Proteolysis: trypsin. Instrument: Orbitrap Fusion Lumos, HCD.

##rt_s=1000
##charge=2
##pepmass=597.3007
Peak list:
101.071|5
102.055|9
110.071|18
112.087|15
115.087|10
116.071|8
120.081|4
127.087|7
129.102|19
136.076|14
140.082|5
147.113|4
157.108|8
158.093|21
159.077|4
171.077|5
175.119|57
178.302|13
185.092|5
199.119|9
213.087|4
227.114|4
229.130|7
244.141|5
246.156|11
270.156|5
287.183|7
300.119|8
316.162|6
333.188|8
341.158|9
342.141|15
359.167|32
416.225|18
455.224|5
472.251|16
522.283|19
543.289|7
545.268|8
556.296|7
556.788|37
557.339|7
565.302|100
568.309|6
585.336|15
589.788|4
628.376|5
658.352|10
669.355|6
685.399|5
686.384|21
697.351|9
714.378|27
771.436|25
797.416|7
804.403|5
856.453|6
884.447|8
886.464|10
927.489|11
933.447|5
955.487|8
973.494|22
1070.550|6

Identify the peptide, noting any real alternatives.
RSDLLEM(ox)SAR (confidence 99%)

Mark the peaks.
immonium E = 102.055, immonium R-NH3 = 112.087, y1-H2O = 157.108, y1-NH3 = 158.093, y1 = 175.119, b2-NH3 = 227.114, y2-NH3 = 229.130, b2 = 244.141, y2 = 246.156, y3-NH3 = 316.162, y3 = 333.188, b3-H2O = 341.158, b3-NH3 = 342.141, b3 = 359.167, y4-CH4SO = 416.225, b4-NH3 = 455.224, b4 = 472.251, y5-CH4SO = 545.268, a5 = 557.339, precursor-CH4SO++ = 565.302, b5-NH3 = 568.309, b5 = 585.336, y6-CH4SO = 658.352, a6 = 686.384, b6-NH3 = 697.351, b6 = 714.378, y7-CH4SO = 771.436, b7-CH4SO = 797.416, b8-CH4SO = 884.447, y8-CH4SO = 886.464, b9-CH4SO = 955.487, y9-CH4SO = 973.494

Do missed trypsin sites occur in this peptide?
1, located after R1.

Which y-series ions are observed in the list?
y1, y2 and y3.